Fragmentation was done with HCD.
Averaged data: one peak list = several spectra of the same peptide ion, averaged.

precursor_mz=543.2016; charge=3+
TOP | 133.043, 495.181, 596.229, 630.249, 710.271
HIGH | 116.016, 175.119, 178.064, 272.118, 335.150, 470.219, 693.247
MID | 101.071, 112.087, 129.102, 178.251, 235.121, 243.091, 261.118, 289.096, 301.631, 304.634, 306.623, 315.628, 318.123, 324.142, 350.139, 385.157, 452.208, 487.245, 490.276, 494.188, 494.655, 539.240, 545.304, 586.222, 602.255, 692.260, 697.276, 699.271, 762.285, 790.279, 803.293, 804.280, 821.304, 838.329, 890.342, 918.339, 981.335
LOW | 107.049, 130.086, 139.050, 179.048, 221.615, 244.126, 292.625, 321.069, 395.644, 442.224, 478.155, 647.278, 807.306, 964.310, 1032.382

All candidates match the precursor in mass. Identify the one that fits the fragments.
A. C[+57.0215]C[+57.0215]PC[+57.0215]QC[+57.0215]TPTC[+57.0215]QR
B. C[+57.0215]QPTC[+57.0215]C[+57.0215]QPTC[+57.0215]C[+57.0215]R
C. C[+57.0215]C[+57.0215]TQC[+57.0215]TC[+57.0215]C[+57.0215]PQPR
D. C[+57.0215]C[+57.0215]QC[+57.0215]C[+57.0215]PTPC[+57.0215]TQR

Answer: B
How many b and y ions does each candidate match? 2 for A, 5 for B, 2 for C and 2 for D.

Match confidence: very high, 99%
Annotated peaks: 101.07 immonium Q; 112.09 immonium R-NH3; 133.04 a1; 175.12 y1; 289.10 b2; 318.12 y2-NH3; 335.15 y2; 478.16 y3-NH3; 495.18 y3; 596.23 y4